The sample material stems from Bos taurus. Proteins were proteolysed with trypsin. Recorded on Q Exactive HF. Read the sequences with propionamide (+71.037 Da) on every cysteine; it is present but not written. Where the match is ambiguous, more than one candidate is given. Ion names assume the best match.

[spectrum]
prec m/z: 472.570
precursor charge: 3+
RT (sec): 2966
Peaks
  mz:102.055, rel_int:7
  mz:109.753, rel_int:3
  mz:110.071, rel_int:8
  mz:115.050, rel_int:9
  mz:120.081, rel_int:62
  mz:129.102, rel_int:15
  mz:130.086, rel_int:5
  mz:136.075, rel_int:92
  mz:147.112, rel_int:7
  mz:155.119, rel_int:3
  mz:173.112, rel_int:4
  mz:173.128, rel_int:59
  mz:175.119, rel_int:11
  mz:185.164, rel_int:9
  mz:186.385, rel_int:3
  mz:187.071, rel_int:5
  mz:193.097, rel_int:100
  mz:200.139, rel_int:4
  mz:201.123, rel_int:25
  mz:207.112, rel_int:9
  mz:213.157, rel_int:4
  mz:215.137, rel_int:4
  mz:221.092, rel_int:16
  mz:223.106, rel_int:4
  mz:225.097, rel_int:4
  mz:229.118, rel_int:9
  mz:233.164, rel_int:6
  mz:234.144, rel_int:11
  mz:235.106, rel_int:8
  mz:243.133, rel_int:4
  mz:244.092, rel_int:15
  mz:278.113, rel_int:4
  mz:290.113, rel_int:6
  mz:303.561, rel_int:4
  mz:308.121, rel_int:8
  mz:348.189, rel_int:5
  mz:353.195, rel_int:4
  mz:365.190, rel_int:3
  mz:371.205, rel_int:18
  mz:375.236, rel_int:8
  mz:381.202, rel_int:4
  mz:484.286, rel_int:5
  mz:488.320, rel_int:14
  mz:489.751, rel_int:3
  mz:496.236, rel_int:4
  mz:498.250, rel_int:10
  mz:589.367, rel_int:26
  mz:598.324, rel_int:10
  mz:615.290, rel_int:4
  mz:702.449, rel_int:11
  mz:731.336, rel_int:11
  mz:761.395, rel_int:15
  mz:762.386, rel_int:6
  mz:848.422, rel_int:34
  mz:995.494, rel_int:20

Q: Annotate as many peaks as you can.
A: y1 +K = 147.11 | y2 +S = 234.14 | y3 +H = 371.21 | y4 +I = 484.29 | y5 +N = 598.32 | y6 +Y = 761.40 | y6^2 = 381.20 | y7 +S = 848.42 | y8 +F = 995.49 | y8^2 = 498.25 | b2 +GY = 221.09 | b3 +S = 308.12 | y1-H2O = 129.10 | y1-NH3 = 130.09 | y3-H2O = 353.20 | b3-H2O = 290.11 | a2 = 193.10 | int SL-CO = 173.13 | int SL = 201.12 | int FS-CO = 207.11 | int HS = 225.10 | int FS = 235.11 | int YN = 278.11 | int SLF = 348.19 | int NIH = 365.19 | immonium H = 110.07 | immonium F = 120.08 | immonium Y = 136.08

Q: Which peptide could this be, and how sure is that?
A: GYSLFSYNIHSK
How sure: 99%

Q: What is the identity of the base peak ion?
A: m/z: 193.097 | Ion: a2 | Description: the first 2 residues (GY), charge 1+, minus CO

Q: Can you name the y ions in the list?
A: y1, y2, y3, y4, y5, y6, y7 and y8.

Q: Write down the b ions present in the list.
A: b2 and b3.